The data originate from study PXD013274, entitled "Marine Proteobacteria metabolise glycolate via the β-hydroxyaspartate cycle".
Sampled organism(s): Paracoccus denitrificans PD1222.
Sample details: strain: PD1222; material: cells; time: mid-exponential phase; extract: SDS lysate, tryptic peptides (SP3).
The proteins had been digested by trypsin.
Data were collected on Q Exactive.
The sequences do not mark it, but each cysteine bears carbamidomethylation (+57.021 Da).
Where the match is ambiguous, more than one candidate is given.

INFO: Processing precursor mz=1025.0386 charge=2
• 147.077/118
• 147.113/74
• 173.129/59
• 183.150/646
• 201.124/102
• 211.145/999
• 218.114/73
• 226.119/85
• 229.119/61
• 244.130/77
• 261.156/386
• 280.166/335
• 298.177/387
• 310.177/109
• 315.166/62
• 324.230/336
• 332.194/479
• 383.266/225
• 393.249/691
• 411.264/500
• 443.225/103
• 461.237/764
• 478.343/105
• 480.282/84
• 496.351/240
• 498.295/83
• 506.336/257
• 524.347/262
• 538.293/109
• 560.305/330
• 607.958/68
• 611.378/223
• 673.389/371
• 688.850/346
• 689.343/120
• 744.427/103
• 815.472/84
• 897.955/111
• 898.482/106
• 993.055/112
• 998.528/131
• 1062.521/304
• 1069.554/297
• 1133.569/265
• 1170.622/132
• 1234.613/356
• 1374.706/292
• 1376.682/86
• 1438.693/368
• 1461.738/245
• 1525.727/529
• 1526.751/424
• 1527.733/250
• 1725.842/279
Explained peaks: 147.11 (y1) | 261.16 (y2) | 332.19 (y3) | 461.24 (y4) | 560.31 (y5) | 673.39 (y6) | 744.43 (y7) | 1062.52 (y10) | 1133.57 (y11) | 1234.61 (y12) | 1438.69 (y14) | 1525.73 (y15) | 1725.84 (y17) | 211.15 (b2) | 324.23 (b3) | 411.26 (b4) | 524.35 (b5) | 611.38 (b6) | 815.47 (b8) | 1376.68 (b14) | 244.13 (y2-NH3) | 315.17 (y3-NH3) | 443.23 (y4-H2O) | 998.53 (y10-CH4SO) | 1374.71 (y14-CH4SO) | 1461.74 (y15-CH4SO) | 393.25 (b4-H2O) | 506.34 (b5-H2O) | 183.15 (a2) | 383.27 (a4) | 496.35 (a5) | 173.13 (LS-CO internal) | 201.12 (LS internal) | 229.12 (VE internal) | 280.17 (PLS-H2O internal) | 298.18 (PLS internal) | 498.30 (PLSLS internal)
Best candidate: LPLSLSGFTAGM[+15.9949]NALVEANK - firm, 99%
Modifications: oxidation on M12; Theoretical neutral mass: 2048.0612 Da; Precursor error: +0.7 ppm; Share of listed intensity explained: 81%; Cleavages seen: 15 of 19; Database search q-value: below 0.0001; Protein match: Invasion associated locus B family protein (Pden_1381, A1B1T8); Residues: 225-244; Taxon: Paracoccus denitrificans